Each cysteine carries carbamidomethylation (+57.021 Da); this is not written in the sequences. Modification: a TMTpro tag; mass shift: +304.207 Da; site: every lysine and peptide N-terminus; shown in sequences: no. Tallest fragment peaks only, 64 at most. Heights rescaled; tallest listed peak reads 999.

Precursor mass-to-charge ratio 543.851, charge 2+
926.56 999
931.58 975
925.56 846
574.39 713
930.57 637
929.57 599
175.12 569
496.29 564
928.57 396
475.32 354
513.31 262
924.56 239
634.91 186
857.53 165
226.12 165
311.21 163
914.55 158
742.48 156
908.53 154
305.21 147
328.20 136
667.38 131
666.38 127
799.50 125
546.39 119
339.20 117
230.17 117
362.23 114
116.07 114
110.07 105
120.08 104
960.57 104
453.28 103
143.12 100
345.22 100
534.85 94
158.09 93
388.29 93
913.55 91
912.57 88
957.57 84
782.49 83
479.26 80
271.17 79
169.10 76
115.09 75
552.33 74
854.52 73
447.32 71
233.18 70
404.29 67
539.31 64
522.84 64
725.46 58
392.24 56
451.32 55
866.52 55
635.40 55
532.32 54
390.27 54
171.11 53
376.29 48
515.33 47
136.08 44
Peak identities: 574.39 is b3, 175.12 is y1, 496.29 is y5-NH3, 475.32 is b2, 513.31 is y5, 226.12 is internal-PAG, 742.48 is b5, 305.21 is whole tag, 328.20 is y3-NH3, 799.50 is b6, 546.39 is a3, 339.20 is internal-PAGI, 362.23 is b1, 345.22 is y3, 534.85 is precursor-H2O^2, 158.09 is y1-NH3, 912.57 is b7, 271.17 is y2-NH3, 447.32 is a2, 725.46 is y7
Proposed peptide: GLVPAGIR [95%]
PTMs: only the fixed ones | Formula: C43[13C]7H88N12[15N]2O12 | Theoretical neutral mass: 1085.6882 Da | Explained intensity: 34% | Protein match: Mitochondrial dicarboxylate carrier (SLC25A10, Q9UBX3) | Species: Homo sapiens

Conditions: Derived from Homo sapiens. The sample: run type: fraction series; material: spinal cord tissue; extract: high-pH reversed-phase peptide fraction; fraction: 06. Digestion: trypsin. MS/MS on Orbitrap Astral, fragmentation by HCD.